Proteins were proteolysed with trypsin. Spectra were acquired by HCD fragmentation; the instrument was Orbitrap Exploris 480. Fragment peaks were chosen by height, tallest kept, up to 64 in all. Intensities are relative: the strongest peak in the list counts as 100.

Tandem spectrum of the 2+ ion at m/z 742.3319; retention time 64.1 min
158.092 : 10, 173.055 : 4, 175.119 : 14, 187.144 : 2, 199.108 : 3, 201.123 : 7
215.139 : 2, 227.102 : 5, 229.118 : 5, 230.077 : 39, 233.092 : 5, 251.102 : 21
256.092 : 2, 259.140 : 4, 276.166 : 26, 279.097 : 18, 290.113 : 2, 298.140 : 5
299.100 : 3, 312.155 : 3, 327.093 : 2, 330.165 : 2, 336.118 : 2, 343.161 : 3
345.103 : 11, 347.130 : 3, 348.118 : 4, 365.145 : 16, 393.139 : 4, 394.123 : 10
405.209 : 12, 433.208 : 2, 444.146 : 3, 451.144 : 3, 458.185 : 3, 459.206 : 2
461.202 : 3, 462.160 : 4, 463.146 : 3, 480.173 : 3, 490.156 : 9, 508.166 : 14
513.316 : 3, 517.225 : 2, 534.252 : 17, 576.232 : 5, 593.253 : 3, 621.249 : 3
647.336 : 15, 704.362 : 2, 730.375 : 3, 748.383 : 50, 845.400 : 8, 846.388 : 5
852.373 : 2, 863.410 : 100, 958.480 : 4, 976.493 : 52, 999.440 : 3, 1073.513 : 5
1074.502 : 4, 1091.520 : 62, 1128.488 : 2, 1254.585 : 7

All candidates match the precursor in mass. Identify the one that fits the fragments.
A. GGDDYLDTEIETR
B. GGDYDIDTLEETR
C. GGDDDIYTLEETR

The answer is GGDYDIDTLEETR, option B. The matched b and y ions number 12 for A, 14 for B and 9 for C.

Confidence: confident, 99%
Fragment assignments: y7 (863.410); y9 (1091.520); y8 (976.493); y6 (748.383); b3 (230.077); y2 (276.166); internal-DY-CO (251.102); internal-DY (279.097); y4 (534.252); a4 (365.145); y5 (647.336); b5 (508.166); y1 (175.119); y3 (405.209); internal-DYD (394.123); y1-NH3 (158.092); b5-H2O (490.156); y7-H2O (845.400); y10 (1254.585); internal-DI-CO (201.123); y7-NH3 (846.388); internal-DI (229.118); y9-H2O (1073.513); y2-NH3 (259.140); b4 (393.139); internal-GD (173.055); y9-NH3 (1074.502); y8-H2O (958.480); internal-GDYD (451.144); a5 (480.173); internal-IDT-H2O (312.155); a6 (593.253); y6-H2O (730.375); b6 (621.249); internal-IDT (330.165); internal-GDY (336.118); internal-TL (215.139); internal-DTLE (459.206); y4-NH3 (517.225); internal-TL-CO (187.144)